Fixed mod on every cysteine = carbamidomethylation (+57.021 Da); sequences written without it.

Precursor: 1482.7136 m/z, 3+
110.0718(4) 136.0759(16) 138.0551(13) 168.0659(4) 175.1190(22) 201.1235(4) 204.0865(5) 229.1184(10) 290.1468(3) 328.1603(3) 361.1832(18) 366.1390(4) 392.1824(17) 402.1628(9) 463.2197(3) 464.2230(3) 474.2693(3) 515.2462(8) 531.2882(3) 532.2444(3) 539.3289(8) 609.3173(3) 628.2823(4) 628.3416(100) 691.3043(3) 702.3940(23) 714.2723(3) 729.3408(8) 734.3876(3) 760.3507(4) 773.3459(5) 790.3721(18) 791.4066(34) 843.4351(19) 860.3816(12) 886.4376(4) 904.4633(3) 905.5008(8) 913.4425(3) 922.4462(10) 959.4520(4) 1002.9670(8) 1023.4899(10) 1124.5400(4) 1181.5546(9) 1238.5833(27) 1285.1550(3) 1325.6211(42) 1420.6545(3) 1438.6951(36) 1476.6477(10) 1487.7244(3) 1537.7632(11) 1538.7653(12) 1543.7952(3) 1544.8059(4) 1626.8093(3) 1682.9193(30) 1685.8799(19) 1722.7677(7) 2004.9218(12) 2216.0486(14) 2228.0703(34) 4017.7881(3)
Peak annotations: 110.0718 -> imm H, 136.0759 -> imm Y, 175.1190 -> y1, 201.1235 -> int(SI), 229.1184 -> int(DI), 290.1468 -> y2, 328.1603 -> int(NNV), 361.1832 -> y3, 392.1824 -> int(DLY), 463.2197 -> int(DLYA), 474.2693 -> y4, 531.2882 -> y5, 628.3416 -> y6, 791.4066 -> y7, 922.4462 -> y8, 959.4520 -> b16-NH3(2+), 1023.4899 -> y9, 1124.5400 -> y10, 1181.5546 -> y11, 1238.5833 -> y12, 1325.6211 -> y13, 1438.6951 -> y14, 1537.7632 -> y15, 1538.7653 -> y15+i, 2228.0703 -> y21
Top candidate: IHETTYNSIMKCDIDIRKDLYANNVLSGGTTMYPGIADR (prob. 0.90)
Modifications: only the fixed ones; Elemental formula: C191H305N53O63S3; Calculated monoisotopic mass: 4445.1454 Da; Intensity explained: 59%; Order not fixed by the main ion series: I1-K18, D19-N24

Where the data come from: The specimen is from Homo sapiens. Recorded for this sample: material: kidney tissue; method: LC-MS/MS, Q Exactive HF. MS2 fragmentation method: HCD.